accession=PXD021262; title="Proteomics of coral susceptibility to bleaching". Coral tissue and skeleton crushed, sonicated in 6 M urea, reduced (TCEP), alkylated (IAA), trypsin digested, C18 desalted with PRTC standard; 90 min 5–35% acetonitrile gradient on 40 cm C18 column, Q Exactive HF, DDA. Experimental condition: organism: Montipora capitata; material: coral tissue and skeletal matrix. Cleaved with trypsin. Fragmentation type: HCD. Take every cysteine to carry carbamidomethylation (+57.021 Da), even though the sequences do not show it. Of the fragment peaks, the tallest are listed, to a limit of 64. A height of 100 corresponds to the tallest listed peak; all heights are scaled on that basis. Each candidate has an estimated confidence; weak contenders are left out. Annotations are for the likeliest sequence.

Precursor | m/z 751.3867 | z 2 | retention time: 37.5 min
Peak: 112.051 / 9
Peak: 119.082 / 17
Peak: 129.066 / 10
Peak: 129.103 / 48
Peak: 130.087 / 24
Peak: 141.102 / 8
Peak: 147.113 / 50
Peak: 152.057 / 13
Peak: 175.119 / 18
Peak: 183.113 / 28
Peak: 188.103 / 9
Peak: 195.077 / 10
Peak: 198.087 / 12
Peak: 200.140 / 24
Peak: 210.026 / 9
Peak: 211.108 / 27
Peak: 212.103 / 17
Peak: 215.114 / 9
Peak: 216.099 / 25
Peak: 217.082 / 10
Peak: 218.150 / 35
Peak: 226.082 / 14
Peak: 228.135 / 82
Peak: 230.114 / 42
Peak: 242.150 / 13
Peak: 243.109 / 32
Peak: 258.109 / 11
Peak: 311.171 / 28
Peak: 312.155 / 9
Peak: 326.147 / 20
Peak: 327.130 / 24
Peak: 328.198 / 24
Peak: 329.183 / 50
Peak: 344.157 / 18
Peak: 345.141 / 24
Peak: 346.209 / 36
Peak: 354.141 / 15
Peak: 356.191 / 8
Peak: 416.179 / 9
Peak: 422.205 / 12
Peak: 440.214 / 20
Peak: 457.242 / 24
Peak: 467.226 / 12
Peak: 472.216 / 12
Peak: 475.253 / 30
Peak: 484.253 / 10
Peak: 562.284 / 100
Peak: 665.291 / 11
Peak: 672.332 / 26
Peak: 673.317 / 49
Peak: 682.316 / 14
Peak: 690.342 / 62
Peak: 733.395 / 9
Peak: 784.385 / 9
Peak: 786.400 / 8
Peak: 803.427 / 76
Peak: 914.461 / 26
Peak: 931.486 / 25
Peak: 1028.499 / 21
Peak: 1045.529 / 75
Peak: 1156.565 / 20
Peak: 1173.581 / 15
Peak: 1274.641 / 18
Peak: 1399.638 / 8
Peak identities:
147.113	y1
218.150	y2
346.209	y3
475.253	y4
562.284	y5
690.342	y6
803.427	y7
931.486	y8
1045.529	y9
1173.581	y10
1274.641	y11
228.135	b2
329.183	b3
457.242	b4
1156.565	b10
129.103	y1-H2O
130.087	y1-NH3
328.198	y3-H2O
672.332	y6-H2O
673.317	y6-NH3
786.400	y7-NH3
914.461	y8-NH3
1028.499	y9-NH3
211.108	b2-NH3
311.171	b3-H2O
312.155	b3-NH3
440.214	b4-NH3
682.316	b6-NH3
200.140	a2
188.103	int(NT-CO)
198.087	int(NT-H2O)
212.103	int(TQ-H2O)
215.114	int(QN-CO)
216.099	int(NT)
217.082	int(SE)
230.114	int(TQ)
242.150	int(QL)
243.109	int(QN)
258.109	int(EQ)
326.147	int(NTQ-H2O)
327.130	int(QSE-H2O)
344.157	int(NTQ)
345.141	int(QSE)
356.191	int(NQL)
416.179	int(SEQA)
472.216	int(TQNQ)
484.253	int(QNQL)
Candidates:
- INTQNQLQSEQAK, probability 0.99
Mods: none | Chemical formula: C61H104N20O24 | Monoisotopic mass: 1500.7532 Da | Precursor error: +3.7 ppm | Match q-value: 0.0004 | Precursor neutral mass: 1500.759 Da | Order not fixed by the main ion series: I1-N2